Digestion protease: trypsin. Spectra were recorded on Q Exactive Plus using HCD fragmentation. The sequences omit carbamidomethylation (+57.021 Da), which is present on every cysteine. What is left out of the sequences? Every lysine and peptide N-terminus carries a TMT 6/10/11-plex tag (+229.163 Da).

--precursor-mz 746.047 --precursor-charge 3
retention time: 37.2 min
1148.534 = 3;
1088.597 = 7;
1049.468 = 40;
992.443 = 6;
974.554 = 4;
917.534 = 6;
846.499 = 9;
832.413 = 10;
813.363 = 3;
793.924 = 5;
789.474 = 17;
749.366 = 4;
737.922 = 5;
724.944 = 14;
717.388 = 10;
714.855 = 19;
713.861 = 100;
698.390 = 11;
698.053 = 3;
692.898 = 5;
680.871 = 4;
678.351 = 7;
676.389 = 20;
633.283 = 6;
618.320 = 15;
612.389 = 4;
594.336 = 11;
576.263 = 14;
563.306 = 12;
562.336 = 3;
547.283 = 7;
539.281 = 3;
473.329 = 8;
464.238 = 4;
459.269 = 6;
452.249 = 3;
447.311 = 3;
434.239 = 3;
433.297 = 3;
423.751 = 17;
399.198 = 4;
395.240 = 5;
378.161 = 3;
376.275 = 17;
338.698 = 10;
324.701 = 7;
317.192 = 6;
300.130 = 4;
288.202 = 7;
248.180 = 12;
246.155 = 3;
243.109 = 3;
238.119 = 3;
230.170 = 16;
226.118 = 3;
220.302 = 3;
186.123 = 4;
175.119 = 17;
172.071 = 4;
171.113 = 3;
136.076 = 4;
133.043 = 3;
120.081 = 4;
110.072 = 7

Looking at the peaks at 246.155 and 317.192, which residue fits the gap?
The peaks are 71.037 apart, matching alanine (A) with residue mass 71.037.

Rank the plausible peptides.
{"SM[Oxidation]VIIGAGNVGCDVATEAAR": "confident"}

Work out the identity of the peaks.
133.04: Imm-C(cam); 175.12: y1; 230.17: cleaved tag; 243.11: internal AGN; 246.16: y2; 300.13: internal GAGN; 317.19: y3; 464.24: b2; 547.28: y5; 563.31: b3; 612.39: b4-CH4SO; 618.32: y6; 676.39: b4; 717.39: y7; 789.47: b5; 832.41: y8; 846.50: b6; 917.53: b7; 974.55: b8; 992.44: y9; 1049.47: y10; 1088.60: b9; 1148.53: y11

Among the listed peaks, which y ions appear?
y1, y2, y3, y5, y6, y7, y8, y9, y10 and y11.